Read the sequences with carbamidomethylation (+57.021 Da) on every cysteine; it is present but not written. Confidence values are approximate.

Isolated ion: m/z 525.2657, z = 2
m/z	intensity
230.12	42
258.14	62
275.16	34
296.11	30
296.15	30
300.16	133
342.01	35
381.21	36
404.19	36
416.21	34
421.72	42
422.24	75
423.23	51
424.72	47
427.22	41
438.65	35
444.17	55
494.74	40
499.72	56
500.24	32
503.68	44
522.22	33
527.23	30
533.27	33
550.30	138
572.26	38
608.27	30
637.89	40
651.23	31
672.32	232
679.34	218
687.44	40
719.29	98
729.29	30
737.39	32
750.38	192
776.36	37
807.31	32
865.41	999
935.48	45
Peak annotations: 422.24 -> y3; 550.30 -> y4; 679.34 -> y5; 750.38 -> y6; 865.41 -> y7; 300.16 -> b3; 500.24 -> b5; 258.14 -> y2-NH3; 533.27 -> y4-NH3; 404.19 -> int(QFQ)
Peptide: AIDAEQFQK, firm
Calculated monoisotopic mass: 1048.5189 Da; Precursor mass error: -2.0 ppm; Share of listed intensity explained: 58%; Bond coverage: 5 of 8; Precursor neutral mass: 1048.517 Da; Residues the ladder does not order: A1-I2, F7-K9

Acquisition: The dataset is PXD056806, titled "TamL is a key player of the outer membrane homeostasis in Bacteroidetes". The specimen is from Flavobacterium johnsoniae. Recorded for this sample: medium: CYE medium. enzyme=trypsin. Which instrument? timsTOF Pro.